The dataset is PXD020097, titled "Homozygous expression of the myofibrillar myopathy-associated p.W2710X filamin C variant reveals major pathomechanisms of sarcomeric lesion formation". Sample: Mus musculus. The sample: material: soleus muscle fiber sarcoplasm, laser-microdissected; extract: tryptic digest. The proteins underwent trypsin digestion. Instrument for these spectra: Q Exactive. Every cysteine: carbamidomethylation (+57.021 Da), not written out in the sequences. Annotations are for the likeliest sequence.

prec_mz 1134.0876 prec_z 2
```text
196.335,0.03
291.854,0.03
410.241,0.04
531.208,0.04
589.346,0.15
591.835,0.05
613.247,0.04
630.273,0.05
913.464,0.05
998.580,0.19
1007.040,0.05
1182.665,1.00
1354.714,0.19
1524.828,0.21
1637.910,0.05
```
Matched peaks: 589.346 = y5, 998.580 = y9, 1182.665 = y11 +PS, 591.835 = y11^2+, 1354.714 = y13 +GD, 1524.828 = y15 +GI, 1637.910 = y16 +I, 630.273 = b6, 913.464 = b9 +IGI, 613.247 = b6-NH3, 410.241 = PPSK internal
Top hit: VSAENEIGIGDPSPPSKPVFAR, 90%
PTMs: none; Calculated monoisotopic mass: 2266.1594 Da; Mass error: +0.6 ppm; Bonds covered: 6 of 21; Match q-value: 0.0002; Protein's organism: Mus musculus; Neutral mass: 2266.161 Da